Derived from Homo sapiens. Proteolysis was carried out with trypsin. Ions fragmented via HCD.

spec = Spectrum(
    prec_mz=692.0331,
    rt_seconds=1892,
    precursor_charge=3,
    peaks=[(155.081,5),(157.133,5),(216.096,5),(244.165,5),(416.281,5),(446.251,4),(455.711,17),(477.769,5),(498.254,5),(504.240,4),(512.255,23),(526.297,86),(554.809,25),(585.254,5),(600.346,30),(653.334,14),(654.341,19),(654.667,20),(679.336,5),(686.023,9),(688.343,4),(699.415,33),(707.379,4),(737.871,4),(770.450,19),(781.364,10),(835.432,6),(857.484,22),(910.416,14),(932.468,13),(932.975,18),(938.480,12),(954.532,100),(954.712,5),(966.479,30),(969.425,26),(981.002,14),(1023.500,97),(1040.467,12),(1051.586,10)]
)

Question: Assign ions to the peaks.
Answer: 155.081 = PG internal, 244.165 = y2, 477.769 = y9++, 512.255 = b11++, 526.297 = y10++, 554.809 = y11++, 600.346 = y5, 654.341 = y20+++, 679.336 = b15-H2O++, 686.023 = prec-H2O+++, 688.343 = b15++, 699.415 = y6, 707.379 = b7, 737.871 = b16++, 770.450 = y7, 835.432 = b9, 857.484 = y8, 932.468 = y19++, 932.975 = y19++ isotope, 938.480 = a10, 954.532 = y9, 966.479 = b10, 981.002 = y20++, 1023.500 = b11, 1051.586 = y10

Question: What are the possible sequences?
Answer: LPGARPDAGMGPPSAVAERPK
Estimated confidence: near certain, 99%